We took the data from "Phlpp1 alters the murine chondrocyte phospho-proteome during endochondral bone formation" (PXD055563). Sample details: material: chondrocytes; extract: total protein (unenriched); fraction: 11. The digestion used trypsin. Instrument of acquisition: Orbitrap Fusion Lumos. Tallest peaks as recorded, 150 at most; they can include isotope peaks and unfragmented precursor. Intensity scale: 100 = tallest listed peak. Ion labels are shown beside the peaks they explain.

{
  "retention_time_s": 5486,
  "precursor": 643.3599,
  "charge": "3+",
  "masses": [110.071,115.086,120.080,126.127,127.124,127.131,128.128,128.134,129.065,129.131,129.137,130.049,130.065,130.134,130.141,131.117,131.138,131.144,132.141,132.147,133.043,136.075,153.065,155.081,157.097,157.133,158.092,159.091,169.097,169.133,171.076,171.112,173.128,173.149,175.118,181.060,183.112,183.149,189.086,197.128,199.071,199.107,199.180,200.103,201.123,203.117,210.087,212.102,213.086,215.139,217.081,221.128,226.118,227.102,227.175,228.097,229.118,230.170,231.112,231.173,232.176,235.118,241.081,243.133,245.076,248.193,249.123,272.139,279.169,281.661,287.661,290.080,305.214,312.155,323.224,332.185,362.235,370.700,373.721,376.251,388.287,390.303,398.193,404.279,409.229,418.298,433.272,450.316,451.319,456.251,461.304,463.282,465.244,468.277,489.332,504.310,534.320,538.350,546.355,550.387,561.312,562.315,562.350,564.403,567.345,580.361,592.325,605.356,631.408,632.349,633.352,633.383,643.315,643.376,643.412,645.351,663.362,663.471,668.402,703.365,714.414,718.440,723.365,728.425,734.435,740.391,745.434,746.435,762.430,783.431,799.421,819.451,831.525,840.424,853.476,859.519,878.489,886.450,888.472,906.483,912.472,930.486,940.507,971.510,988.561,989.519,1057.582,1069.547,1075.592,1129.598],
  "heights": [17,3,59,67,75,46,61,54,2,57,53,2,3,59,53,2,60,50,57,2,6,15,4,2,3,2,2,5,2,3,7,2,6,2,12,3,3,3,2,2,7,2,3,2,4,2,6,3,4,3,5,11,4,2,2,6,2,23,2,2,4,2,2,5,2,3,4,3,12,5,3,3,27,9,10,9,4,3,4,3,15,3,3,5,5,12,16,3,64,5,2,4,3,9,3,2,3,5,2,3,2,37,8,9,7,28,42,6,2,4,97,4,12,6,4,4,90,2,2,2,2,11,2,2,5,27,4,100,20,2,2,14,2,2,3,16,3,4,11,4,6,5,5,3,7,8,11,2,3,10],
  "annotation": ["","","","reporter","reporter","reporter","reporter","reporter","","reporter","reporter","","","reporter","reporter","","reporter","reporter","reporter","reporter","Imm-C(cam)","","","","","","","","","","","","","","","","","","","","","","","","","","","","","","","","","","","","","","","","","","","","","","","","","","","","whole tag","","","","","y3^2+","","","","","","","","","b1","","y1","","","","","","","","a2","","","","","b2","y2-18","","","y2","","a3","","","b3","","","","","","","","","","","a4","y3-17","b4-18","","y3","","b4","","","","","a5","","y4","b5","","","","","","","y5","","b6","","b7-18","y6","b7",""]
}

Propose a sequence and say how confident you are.
(tmtpro)-QEALIESLC(cam)EK(tmtpro)
P(correct): 0.99
Runners-up: nothing close
Probable co-eluting peptide: (tmtpro)-YVFTDISYNIPHR/3 at m/z 643.68, with y1 175.12, y3 409.23, b2 567.35, b3 714.41, y6 799.42, y7 886.45, b5 930.49